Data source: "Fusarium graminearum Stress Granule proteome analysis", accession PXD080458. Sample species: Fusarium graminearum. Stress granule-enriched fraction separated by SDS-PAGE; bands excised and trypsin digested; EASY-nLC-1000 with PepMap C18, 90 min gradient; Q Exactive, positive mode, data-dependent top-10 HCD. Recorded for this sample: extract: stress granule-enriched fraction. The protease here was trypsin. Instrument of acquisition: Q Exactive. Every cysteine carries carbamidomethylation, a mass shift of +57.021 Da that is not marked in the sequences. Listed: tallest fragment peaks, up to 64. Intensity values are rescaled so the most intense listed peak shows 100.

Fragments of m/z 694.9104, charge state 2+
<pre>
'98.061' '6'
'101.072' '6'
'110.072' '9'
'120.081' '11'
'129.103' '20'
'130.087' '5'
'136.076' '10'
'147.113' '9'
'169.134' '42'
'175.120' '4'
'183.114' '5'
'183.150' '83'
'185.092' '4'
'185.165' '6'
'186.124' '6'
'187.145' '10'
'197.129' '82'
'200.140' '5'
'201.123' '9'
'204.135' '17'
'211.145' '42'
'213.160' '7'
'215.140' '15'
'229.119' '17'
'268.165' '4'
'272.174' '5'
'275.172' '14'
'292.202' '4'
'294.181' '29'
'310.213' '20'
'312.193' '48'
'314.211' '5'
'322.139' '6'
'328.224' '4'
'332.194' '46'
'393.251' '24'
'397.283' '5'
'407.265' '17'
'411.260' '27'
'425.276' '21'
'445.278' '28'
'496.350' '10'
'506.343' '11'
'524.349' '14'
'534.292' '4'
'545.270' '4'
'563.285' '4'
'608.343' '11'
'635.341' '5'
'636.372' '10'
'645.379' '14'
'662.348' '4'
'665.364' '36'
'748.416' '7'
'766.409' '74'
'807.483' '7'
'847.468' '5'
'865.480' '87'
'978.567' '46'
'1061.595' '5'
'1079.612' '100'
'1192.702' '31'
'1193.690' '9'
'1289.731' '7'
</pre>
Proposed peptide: VPITIVTGYLGAGK
Confidence: 0.99
Elemental formula: C65H109N15O18 | Mass error: -0.9 ppm | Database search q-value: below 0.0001
Matched peaks: y1-H2O (129.103), y1-NH3 (130.087), immonium Y (136.076), y1 (147.113), a2 (169.134), int VT-H2O (183.114), int PI-CO (183.150), int IV-CO (185.165), y2-H2O (186.124), int IT-CO (187.145), b2 (197.129), int VT (201.123), y2 (204.135), int PI (211.145), int IV (213.160), int IT (215.140), y3 (275.172), b3-H2O (292.202), int PIT-H2O (294.181), b3 (310.213), int PIT (312.193), int TIV (314.211), int TGY (322.139), int ITI (328.224), y4 (332.194), b4-H2O (393.251), b4 (411.260), int PITI (425.276), y5 (445.278), a5 (496.350), b5 (524.349), y6 (608.343), y13-H2O 2+ (636.372), y13 2+ (645.379), y7 (665.364), y8 (766.409), y9-H2O (847.468), y9 (865.480), y10 (978.567), y11-H2O (1061.595), y11 (1079.612), y12 (1192.702)